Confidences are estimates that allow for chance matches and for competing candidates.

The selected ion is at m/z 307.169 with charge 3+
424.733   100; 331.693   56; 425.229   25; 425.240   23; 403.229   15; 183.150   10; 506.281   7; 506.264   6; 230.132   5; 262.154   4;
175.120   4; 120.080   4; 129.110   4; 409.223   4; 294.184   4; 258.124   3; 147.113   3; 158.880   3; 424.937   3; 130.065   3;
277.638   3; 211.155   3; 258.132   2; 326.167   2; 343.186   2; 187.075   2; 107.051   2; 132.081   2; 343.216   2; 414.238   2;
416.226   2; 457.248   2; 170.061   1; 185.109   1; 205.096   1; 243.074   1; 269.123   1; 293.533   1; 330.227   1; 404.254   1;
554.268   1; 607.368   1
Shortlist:
#1 AWRPFSR [high, 99%]
PTMs: none
Elemental formula: C43H62N14O9
Share of listed intensity explained: 74%
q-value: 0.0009
Neutral mass: 918.485 Da
Order taken from the database: none
Peak labels: 120.080 -> F immonium; 175.120 -> y1; 230.132 -> a2; 258.124 -> b2; 262.154 -> y2; 331.693 -> y5^2+; 343.186 -> WR internal; 409.223 -> y3; 416.226 -> y6-NH3^2+; 424.733 -> y6^2+; 425.229 -> y6^2+ iso1; 425.240 -> y6^2+ iso1; 506.264 -> y4

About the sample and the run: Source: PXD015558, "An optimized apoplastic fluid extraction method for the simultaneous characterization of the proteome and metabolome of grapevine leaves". This one is from Vitis vinifera. Apoplastic fluid from vacuum-infiltrated leaves; proteins precipitated with ammonium acetate in methanol, separated by 1D gel into two fractions, in-gel trypsin digestion; nanoLC425 Eksigent coupled to a TripleTOF 6600, search against NCBI Vitis vinifera. The peptides come from proteins digested with trypsin. Measurements were performed with TripleTOF 6600 as the instrument.